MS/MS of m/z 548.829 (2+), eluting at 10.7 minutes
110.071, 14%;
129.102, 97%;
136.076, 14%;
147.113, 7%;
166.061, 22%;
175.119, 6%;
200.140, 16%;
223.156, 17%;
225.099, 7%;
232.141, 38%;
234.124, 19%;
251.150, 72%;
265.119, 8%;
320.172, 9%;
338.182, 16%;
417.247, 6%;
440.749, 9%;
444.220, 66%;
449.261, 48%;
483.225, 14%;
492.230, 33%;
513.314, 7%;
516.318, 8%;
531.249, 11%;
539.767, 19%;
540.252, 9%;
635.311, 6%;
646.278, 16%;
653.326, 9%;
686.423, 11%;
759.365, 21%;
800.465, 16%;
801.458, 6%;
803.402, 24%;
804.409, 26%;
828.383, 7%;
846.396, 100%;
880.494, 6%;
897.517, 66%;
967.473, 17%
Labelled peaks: 147.113 y_1 +K, 417.247 y_4 +NGV, 516.318 y_5 +V, 686.423 y_7 +GI, 800.465 y_8 +N, 897.517 y_9 +P, 449.261 y_9^2, 513.314 y_10^2 +K, 200.140 b_2 +AK, 129.102 y_1-H2O, 880.494 y_9-NH3, 440.749 y_9-NH3^2
ID: AKPNGIVNGVK (firm)
PTMs: none
Formula: C48H85N15O14
Calculated mass: 1095.6400 Da
Share of listed intensity explained: 32%
Source protein: Inosine/uridine-preferring nucleoside hydrolase (Celly_1373, F0RHT6)
Protein positions: 45-55
Taxon: Cellulophaga lytica
Order not shown by the fragments: G5-I6, N8-V10
Likely also present: LHSISDPDGR [z=2] - 175.119 y_1, 232.141 y_2, 251.150 b_2, 338.182 b_3, 444.220 y_4, 646.278 y_6, 653.326 b_6, 759.365 y_7, 846.396 y_8

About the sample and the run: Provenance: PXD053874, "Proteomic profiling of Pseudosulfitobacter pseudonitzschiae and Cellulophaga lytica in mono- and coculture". Species in the dataset: Cellulophaga lytica and Pseudosulfitobacter pseudonitzschiae. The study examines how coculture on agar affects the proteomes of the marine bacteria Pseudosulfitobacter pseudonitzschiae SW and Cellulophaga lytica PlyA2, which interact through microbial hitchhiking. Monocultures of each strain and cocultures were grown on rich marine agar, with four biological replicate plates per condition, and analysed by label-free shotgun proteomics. Sample conditions: material: cells from agar colonies; medium: RMAR agar (1.2% agar). The digesting enzyme was trypsin. Note that the data were acquired on Orbitrap Exploris 480 with HCD fragmentation.